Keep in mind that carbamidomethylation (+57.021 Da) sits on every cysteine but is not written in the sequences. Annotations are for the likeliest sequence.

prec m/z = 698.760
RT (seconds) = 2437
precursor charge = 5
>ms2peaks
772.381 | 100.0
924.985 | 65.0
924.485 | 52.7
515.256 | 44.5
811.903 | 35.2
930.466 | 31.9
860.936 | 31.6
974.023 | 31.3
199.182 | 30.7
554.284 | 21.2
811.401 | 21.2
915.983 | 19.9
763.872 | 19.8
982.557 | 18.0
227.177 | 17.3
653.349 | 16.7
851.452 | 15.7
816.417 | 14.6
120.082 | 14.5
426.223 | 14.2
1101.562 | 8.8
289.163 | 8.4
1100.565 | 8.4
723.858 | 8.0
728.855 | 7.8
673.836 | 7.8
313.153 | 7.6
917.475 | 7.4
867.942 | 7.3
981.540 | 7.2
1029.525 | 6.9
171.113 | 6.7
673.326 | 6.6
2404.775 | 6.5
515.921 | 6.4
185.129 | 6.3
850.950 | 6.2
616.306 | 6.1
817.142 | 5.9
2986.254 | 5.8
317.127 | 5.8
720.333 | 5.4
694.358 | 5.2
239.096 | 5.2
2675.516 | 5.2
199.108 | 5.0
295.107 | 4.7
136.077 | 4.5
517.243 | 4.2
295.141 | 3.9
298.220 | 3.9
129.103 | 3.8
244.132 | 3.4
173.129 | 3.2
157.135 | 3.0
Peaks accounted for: 120.082 [imm. F], 136.077 [imm. Y], 157.135 [internal LA-CO], 171.113 [internal AV], 185.129 [internal LA], 199.108 [internal PT], 199.182 [a2], 227.177 [b2], 244.132 [internal KD], 289.163 [y2], 295.141 [internal PTN-H2O], 298.220 [b3], 313.153 [internal PTN], 317.127 [internal NMA], 426.223 [y3], 515.256 [y13+++], 554.284 [y4], 616.306 [y10++], 653.349 [y5], 673.326 [y11++], 723.858 [y12++], 763.872 [y13-NH3++], 772.381 [y13++], 816.417 [y6], 850.950 [b15++], 915.983 [b16-NH3++], 924.485 [b16++], 924.985 [b16++ M+1], 930.466 [y7], 974.023 [b17++], 1029.525 [y8], 1100.565 [y9], 1101.562 [y9 M+1]
Peptide matches:
  LLAEQQNKKKDSETSFVPTNMAVNYVQHNR, high, 99%
Monoisotopic mass: 3488.7471 Da; Explained intensity: 73%; Protein match: Splicing factor C9orf78 (C9orf78, Q9NZ63); Species: Homo sapiens

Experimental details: The analysed material came from Homo sapiens. The peptides come from proteins digested with trypsin. These are HCD spectra.